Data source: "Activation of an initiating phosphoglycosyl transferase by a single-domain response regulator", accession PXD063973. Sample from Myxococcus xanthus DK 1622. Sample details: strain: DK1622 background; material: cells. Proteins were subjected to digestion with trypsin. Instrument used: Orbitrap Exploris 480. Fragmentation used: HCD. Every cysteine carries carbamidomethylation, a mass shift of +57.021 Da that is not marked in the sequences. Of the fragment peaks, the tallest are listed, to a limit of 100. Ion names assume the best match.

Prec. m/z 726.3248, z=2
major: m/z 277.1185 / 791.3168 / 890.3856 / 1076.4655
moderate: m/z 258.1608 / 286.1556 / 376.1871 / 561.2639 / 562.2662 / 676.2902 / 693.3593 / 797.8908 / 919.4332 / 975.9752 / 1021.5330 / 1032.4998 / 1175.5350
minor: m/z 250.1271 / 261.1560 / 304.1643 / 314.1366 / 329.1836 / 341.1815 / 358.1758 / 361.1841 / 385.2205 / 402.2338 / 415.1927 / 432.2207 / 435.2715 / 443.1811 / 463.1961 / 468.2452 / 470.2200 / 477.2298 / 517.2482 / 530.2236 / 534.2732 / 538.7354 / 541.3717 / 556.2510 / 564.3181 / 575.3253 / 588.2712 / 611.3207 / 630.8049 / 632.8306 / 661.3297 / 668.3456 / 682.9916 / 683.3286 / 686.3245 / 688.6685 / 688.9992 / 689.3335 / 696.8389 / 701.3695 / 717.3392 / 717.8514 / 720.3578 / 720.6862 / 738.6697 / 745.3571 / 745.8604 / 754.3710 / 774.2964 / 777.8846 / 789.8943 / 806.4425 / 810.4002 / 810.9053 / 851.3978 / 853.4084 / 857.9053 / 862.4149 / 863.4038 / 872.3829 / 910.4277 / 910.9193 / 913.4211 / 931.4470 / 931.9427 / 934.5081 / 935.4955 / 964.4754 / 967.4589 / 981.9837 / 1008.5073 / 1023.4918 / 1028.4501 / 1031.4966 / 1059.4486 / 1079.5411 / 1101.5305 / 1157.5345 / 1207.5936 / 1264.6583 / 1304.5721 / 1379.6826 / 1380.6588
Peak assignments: {"internal-VW-CO": 258.1608, "b2+": 277.1185, "internal-VW": 286.1556, "y2+": 304.1643, "b3-H2O+": 358.1758, "y3+": 361.1841, "b3+": 376.1871, "internal-VWV": 385.2205, "y4-NH3+": 415.1927, "y4+": 432.2207, "y9-NH3++": 530.2236, "a4+": 534.2732, "y9++": 538.7354, "y5+": 561.2639, "b4+": 562.2662, "y10++": 588.2712, "b5+": 661.3297, "y6+": 676.2902, "y7-NH3+": 774.2964, "y7+": 791.3168, "y8-H2O+": 872.3829, "y8+": 890.3856, "y9-NH3+": 1059.4486, "y9+": 1076.4655, "y10+": 1175.5350, "y11+": 1304.5721}
Likeliest peptide: FEVWVDDEAGER - very strong, 99%
Elemental formula: C64H90N16O23
Error: -1.0 ppm
Explained intensity: 66%
Bonds covered: 10 of 11
Taxon: Myxococcus xanthus
Residues the ladder does not order: E11-R12